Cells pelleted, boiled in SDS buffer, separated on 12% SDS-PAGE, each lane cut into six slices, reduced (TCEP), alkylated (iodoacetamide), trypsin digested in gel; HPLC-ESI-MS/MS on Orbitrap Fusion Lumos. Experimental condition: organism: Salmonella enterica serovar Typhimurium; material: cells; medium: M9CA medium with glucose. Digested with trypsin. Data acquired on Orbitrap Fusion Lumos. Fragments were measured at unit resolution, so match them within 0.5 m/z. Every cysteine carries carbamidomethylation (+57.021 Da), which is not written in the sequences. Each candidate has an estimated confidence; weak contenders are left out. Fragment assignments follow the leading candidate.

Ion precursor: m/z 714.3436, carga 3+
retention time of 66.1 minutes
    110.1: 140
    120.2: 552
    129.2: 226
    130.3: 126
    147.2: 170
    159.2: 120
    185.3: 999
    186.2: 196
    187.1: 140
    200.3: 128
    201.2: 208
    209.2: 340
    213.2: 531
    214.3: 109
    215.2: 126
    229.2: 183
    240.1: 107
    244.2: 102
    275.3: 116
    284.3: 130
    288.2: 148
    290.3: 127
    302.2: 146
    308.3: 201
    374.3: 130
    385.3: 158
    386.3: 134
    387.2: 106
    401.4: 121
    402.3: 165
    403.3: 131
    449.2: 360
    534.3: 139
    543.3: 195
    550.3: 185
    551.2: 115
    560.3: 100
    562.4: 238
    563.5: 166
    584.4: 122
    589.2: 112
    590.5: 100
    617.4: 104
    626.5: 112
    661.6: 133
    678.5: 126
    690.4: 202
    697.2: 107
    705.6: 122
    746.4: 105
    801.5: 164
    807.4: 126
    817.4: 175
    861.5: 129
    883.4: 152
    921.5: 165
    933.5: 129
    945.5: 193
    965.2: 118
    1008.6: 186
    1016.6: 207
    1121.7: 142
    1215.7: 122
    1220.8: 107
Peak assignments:
mz,ion
147.2,y1+ +K
275.3,y2+ +Q
403.3,y3+ +Q
550.3,y4+ +M[+15.9949]
807.4,y6+ +EQ
921.5,y7+ +N
965.2,y17++
213.2,b2+ +VI
1016.6,b10+
1220.8,b12+ +GF
129.2,y1-H2O+
385.3,y3-H2O+
185.3,a2+
120.2,immonium F
First choice: VIPGFM[+15.9949]IQGGGFNEQM[+15.9949]QQK (65%) / VIPGFM[+15.9949]LQGGGFNEQM[+15.9949]QQK (30%)
These differ only by I and L, which have the same mass.
Neutral mass: 2140.009 Da